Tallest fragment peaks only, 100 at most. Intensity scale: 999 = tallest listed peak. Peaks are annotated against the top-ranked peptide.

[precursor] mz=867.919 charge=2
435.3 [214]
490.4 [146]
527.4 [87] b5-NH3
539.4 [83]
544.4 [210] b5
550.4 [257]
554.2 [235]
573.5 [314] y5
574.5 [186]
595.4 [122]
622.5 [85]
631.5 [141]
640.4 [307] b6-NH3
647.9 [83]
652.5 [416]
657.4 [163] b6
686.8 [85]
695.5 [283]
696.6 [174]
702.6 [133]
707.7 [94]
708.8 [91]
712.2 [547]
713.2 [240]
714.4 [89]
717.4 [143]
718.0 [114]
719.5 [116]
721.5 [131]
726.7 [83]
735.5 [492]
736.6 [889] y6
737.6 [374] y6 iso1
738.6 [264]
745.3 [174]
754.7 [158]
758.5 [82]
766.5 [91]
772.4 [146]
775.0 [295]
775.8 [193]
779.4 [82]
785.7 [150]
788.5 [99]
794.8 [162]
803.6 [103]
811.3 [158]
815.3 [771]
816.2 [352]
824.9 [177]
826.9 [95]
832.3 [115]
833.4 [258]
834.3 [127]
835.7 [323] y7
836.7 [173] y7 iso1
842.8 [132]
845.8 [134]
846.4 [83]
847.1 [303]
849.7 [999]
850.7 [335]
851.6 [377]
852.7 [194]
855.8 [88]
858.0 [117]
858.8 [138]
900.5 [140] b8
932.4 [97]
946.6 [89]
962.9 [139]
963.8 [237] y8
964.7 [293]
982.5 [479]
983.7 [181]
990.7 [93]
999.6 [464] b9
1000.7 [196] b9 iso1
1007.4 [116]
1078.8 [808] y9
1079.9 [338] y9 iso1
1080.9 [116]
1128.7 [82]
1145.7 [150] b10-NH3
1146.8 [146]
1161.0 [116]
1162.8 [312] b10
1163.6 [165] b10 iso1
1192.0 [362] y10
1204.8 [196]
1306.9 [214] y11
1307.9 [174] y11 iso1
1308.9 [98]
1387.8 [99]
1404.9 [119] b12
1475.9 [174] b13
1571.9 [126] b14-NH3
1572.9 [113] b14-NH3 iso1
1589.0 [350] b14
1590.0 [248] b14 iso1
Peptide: DANQDIDQVYNQAIK - high
Molecular formula: C73H115N21O28 | Theoretical neutral mass: 1733.8220 Da | Share of listed intensity explained: 35% | Backbone bonds with an ion: 10 of 14 | From protein: Thymidylate kinase (tmk, Q6MUI5) | Protein positions: 184-198 | Precursor neutral mass: 1733.823 Da | Stretches of unproven order: D1-Q4, N11-Q12

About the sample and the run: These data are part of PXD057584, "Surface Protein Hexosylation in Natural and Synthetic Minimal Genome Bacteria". Species in the dataset: Mycoplasmoides genitalium G37 and Mycoplasma mycoides subsp. capri str. GM12. Sample conditions: strain: JCVI-Syn3A; material: membrane-enriched cell fraction; genotype: synthetic minimal genome; medium: SP4 medium with 3 mg/mL maltose; time: stationary phase; extract: trypsin/Lys-C digest, C18 cleanup. Proteolytic enzyme: trypsin. Acquisition instrument: LTQ Orbitrap Velos Pro. Fragment masses are of low resolution, good to about 0.5 m/z.